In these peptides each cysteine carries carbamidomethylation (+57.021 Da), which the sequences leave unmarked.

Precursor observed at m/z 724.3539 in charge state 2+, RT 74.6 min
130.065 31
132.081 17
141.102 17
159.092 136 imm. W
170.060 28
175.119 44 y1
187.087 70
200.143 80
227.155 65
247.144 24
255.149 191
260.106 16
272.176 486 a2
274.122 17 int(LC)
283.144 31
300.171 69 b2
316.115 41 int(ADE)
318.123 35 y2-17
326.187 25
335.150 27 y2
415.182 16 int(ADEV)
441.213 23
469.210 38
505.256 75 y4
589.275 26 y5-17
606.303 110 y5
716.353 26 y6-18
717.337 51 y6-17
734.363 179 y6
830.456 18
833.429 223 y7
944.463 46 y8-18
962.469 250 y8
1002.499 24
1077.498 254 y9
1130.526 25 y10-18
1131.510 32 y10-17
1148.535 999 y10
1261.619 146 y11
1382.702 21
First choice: WIADEVQTGLCR
ID confidence: very high
Mods: only the fixed ones
Theoretical neutral mass: 1446.6925 Da
Error: +0.5 ppm
Intensity explained: 82%
Measured neutral mass: 1446.693 Da
Order not shown by the fragments: G9-L10

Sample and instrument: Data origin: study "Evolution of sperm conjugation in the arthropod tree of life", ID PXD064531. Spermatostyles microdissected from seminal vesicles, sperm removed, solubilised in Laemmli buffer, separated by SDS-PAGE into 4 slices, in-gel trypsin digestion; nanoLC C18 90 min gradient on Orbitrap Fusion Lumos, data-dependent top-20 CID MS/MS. Recorded for this sample: organism: Cuerna striata; material: spermatostyles (pooled from several males); extract: SDS-PAGE gel slice, in-gel tryptic digest; fraction: gel slice 4. The protein sample was treated with trypsin for digestion. Which instrument? Orbitrap Fusion Lumos.